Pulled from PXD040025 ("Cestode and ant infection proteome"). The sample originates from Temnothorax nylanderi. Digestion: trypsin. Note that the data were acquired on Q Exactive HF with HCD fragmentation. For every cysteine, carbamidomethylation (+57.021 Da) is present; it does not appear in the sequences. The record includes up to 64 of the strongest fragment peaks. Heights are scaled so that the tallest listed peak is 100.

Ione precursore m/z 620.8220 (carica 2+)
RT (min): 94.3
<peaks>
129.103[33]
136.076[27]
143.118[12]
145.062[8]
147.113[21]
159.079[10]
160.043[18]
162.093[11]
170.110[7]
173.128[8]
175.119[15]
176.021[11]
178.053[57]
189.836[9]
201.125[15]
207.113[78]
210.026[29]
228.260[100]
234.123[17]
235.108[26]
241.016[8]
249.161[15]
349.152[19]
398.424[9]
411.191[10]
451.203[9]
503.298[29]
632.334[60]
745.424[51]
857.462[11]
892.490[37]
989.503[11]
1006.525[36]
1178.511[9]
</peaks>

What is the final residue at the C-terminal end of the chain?
Arginine, written R.

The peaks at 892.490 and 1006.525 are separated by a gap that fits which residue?
That is a gap of 114.035, so it matches asparagine (N) (residue mass 114.043).

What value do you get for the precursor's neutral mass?
Using (m/z − 1.00728) × 2, the mass is 1239.629 Da.

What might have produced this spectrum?
- SFNFLELNTR (confidence 0.99)

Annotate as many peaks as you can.
- 175.119: y1
- 207.113: a2
- 235.108: b2
- 349.152: b3
- 503.298: y4
- 632.334: y5
- 745.424: y6
- 892.490: y7
- 989.503: y8-NH3
- 1006.525: y8

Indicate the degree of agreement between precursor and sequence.
m/z (calc) = 620.8197; error = +3.8 ppm.